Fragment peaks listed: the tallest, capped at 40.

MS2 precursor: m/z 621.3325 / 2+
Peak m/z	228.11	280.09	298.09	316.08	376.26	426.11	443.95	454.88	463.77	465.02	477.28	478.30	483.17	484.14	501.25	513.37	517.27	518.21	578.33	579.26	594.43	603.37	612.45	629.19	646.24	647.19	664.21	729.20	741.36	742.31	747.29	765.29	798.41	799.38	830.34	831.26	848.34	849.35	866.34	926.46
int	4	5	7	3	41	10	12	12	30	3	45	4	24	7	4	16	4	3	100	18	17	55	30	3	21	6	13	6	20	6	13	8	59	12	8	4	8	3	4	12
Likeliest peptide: ESVQGYTTK(tmt)
Estimated probability: 0.99
Formula: C51[13C]4H89N12[15N]O19 | Explained intensity: 79% | Backbone bonds with an ion: 7 of 8 | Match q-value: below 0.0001 | From protein: Ubiquitin carboxyl-terminal hydrolase 10 (USP10, Q14694) | Stretches of unproven order: E1-S2
Explained peaks: y3 = 578.33, y5 = 798.41, y2 = 477.28, y1 = 376.26, y6²⁺ = 463.77, prec-H2O²⁺ = 612.45, b5-H2O = 483.17, b6-H2O = 646.24, y4 = 741.36, y3 13C = 579.26, y7²⁺ = 513.37, b6 = 664.21, b7-H2O = 747.29, y6-H2O²⁺ = 454.88, y5 13C = 799.38, y6 = 926.46, b4-H2O = 426.11, b7 = 765.29, b8-H2O = 848.34, b3-H2O = 298.09, y4 13C = 742.31, y2 13C = 478.30, b5 = 501.25, b8 = 866.34, b3 = 316.08

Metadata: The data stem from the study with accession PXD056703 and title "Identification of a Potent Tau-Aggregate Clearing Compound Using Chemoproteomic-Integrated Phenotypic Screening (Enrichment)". organism=Homo sapiens. Experimental condition: strain: SH-SY5Y; material: cell lysate; extract: streptavidin enrichment of probe-labelled proteins. Protease for the digest: trypsin. Fragmentation was carried out by CID, with Orbitrap Fusion Lumos as the instrument. Fragment masses are of low resolution, good to about 0.5 m/z.